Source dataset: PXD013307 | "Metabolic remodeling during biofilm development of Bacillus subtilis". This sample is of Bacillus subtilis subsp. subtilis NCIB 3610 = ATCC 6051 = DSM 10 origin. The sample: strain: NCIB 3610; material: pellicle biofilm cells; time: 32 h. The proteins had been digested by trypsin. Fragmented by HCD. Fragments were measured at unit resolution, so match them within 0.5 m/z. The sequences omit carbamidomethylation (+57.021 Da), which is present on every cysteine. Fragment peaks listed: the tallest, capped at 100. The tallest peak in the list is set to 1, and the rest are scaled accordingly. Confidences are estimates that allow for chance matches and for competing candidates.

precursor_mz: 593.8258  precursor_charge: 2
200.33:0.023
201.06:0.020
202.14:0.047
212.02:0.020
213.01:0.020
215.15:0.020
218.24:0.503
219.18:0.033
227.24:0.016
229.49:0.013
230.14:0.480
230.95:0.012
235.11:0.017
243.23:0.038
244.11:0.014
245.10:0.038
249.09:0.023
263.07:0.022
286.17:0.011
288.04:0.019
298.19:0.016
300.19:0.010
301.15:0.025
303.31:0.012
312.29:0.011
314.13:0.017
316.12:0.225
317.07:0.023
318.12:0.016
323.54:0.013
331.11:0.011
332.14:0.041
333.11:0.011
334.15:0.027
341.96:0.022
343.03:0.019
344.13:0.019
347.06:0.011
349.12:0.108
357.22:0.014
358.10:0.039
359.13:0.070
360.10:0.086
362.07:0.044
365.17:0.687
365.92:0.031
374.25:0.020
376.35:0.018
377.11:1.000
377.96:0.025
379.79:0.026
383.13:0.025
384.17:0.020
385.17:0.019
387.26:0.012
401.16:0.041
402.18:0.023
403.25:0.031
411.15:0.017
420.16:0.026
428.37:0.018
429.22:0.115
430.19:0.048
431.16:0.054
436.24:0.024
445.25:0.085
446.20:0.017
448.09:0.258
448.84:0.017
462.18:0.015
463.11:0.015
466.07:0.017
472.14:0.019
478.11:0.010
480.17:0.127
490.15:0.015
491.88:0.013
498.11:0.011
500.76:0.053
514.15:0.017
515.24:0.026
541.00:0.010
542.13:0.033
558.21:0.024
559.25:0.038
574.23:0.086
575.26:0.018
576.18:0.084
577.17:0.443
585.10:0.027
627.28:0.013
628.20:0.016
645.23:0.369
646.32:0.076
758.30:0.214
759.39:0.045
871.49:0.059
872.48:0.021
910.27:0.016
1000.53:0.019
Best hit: ADELIAEAAKR
P(correct): 0.99
Monoisotopic mass: 1185.6354 Da
Mass error: +1.4 ppm
Cleavages seen: 7 of 10
Taxon: Bacillus subtilis
Precursor neutral mass: 1185.637 Da
Order not fixed by the main ion series: A1-D2, A9-R11
Fragment matches: 374.25 y3, 445.25 y4, 574.23 y5, 645.23 y6, 758.30 y7, 379.79 y7²⁺, 871.49 y8, 436.24 y8²⁺, 500.76 y9²⁺, 316.12 b3, 429.22 b4, 542.13 b5, 401.16 a4, 446.20 y4 isotope, 575.26 y5 isotope, 646.32 y6 isotope, 759.39 y7 isotope, 872.48 y8 isotope